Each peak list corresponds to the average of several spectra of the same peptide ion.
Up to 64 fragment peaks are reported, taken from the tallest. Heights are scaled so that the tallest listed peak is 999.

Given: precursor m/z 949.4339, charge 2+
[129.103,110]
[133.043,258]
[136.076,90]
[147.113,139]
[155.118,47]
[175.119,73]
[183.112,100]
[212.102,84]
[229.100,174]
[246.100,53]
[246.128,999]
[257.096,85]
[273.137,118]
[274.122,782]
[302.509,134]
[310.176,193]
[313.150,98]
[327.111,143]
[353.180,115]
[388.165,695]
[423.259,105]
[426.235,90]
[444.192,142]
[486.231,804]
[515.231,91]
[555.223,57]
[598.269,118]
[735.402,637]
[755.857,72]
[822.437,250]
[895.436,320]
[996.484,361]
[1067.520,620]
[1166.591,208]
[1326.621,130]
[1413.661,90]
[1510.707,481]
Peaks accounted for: 246.128 = a2, 274.122 = b2, 388.165 = b3, 735.402 = y7, 1067.520 = y10, 1510.707 = y14, 996.484 = y9, 895.436 = y8, 133.043 = a1, 1166.591 = y11, 310.176 = y2, 444.192 = int. PSC(cam)V, 147.113 = y1, 1326.621 = y12, 129.103 = y1-H2O, 423.259 = y3, 313.150 = int. PSGA, 515.231 = int. PSC(cam)VA, 136.076 = Imm-Y, 426.235 = int. PSGAI, 1413.661 = y13, 212.102 = int. NP, 755.857 = y14++, 555.223 = b5-NH3
Candidates:
* C(cam)LNPSC(cam)VATC(cam)PSGAIYK: 99%
Mods: carbamidomethylation on C1, carbamidomethylation on C6 and carbamidomethylation on C10
Elemental formula: C79H128N22O26S3
Share of listed intensity explained: 76%
Bond coverage: 12 of 16

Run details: Sample species: Escherichia coli. The fragments were produced by HCD.